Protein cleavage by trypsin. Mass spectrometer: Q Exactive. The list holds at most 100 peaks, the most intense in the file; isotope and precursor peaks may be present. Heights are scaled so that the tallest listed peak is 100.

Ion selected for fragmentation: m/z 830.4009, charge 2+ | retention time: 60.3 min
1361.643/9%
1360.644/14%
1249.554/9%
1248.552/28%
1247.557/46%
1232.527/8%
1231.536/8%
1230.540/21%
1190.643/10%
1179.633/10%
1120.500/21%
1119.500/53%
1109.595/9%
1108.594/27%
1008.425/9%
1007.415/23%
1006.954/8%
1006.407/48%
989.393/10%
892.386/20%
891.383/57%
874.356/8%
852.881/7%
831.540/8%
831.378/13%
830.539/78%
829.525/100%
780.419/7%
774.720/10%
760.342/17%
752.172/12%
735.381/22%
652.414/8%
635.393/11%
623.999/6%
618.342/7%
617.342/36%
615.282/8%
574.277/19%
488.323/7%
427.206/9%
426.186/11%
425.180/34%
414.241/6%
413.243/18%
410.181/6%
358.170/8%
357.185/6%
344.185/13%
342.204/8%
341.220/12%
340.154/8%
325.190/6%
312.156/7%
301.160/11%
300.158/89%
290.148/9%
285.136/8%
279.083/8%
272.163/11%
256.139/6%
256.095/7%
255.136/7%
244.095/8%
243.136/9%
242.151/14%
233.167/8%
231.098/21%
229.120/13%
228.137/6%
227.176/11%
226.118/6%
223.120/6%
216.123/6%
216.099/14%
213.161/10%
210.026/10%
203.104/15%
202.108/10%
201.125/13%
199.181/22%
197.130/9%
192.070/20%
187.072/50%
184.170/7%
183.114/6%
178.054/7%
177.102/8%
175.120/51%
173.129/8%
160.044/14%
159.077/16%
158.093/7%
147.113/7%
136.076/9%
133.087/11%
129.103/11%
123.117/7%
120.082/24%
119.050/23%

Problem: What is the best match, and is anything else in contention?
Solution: {"DALIQIDMGEFHDR": "99%"}

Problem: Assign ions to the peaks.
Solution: 175.120 y1 +R, 290.148 y2 +D, 427.206 y3 +H, 574.277 y4 +F, 760.342 y6 +GE, 891.383 y7 +M, 1006.407 y8 +D, 1119.500 y9 +I, 1247.557 y10 +Q, 1360.644 y11 +I, 187.072 b2 +DA, 300.158 b3 +L, 413.243 b4 +I, 158.093 y1-NH3, 410.181 y3-NH3, 874.356 y7-NH3, 989.393 y8-NH3, 615.282 y10-H2O^2, 159.077 a2, 272.163 a3, 199.181 internal LI-CO, 201.125 internal ID-CO, 227.176 internal LI, 229.120 internal ID, 242.151 internal IQ, 285.136 internal FH, 120.082 Imm-F, 301.160 b3 iso1, 892.386 y7 iso1, 1007.415 y8 iso1, 1008.425 y8 iso2, 1120.500 y9 iso1, 1248.552 y10 iso1, 1249.554 y10 iso2, 1361.643 y11 iso1